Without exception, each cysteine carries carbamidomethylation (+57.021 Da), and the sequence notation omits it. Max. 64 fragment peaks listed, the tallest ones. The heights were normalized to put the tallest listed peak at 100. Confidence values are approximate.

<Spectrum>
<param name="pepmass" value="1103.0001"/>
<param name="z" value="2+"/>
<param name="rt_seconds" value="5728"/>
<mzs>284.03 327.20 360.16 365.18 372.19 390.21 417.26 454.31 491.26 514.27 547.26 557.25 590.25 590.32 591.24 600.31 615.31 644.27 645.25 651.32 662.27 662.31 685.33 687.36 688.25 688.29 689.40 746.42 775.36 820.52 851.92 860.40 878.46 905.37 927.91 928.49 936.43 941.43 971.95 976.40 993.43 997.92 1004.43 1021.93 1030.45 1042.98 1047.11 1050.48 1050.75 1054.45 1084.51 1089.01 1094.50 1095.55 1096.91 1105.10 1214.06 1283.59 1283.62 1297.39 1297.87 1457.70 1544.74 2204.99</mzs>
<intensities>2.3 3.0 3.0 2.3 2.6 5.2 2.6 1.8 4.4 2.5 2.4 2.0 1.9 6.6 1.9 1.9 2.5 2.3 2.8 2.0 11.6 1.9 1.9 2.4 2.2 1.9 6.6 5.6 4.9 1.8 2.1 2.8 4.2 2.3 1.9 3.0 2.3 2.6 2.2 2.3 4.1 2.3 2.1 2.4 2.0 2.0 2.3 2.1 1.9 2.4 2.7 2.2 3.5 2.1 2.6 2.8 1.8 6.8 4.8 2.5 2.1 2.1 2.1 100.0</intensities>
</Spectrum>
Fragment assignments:
390.21	y3 +GWK
491.26	y4 +T
590.32	y5 +V
689.40	y6 +V
746.42	y7 +G
1283.62	y12
936.43	y17(2+)
971.95	y18(2+) +A
662.27	b6
775.36	b7 +L
993.43	b9 +M(+15.99)A
1050.48	b10 +G
927.91	y17-NH3(2+)
644.27	b6-H2O
645.25	b6-NH3
905.37	b8-NH3
976.40	b9-NH3
1094.50	prec-NH3(2+)
2204.99	prec
Peptide candidates:
#1 DFADNVLM(+15.99)AGDYMGVVTGWK (confidence 99%)
Mods: oxidation on M8
Elemental formula: C98H145N23O31S2
Mass error: -2.8 ppm
Cleavages seen: 12 of 19
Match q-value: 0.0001

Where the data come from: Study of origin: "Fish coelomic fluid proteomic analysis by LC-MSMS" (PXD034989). Proteolysis was carried out with trypsin. The instrument used was timsTOF Pro.